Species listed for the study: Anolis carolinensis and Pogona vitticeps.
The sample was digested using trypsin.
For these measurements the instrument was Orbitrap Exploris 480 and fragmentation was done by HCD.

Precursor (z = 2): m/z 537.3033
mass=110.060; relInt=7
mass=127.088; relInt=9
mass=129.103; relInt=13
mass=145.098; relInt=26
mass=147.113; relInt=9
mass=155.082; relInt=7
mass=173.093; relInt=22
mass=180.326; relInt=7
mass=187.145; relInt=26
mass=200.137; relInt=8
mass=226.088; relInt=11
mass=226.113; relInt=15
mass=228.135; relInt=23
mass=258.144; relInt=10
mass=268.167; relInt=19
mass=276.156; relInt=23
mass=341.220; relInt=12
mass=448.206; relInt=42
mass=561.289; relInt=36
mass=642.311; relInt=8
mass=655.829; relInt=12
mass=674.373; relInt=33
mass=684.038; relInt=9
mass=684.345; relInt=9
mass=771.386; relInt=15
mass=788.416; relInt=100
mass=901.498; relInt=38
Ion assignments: y1 at 147.11, y2 at 276.16, y4 at 448.21, y5 at 561.29, y6 at 674.37, y7 at 788.42, y8 at 901.50, b2 at 173.09, y1-H2O at 129.10, y2-H2O at 258.14, y7-NH3 at 771.39, b2-H2O at 155.08, b3-H2O at 268.17, a2 at 145.10, IN internal at 228.14, INL internal at 341.22
Sequence: ATINLLGDEK [90%]
Modifications: none
Formula: C46H80N12O17
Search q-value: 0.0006
Source protein: Receptor expression-enhancing protein (REEP5, A0A6J0SH55)
Measured neutral mass: 1072.592 Da
Residues whose order the peaks leave open: A1-T2, G7-D8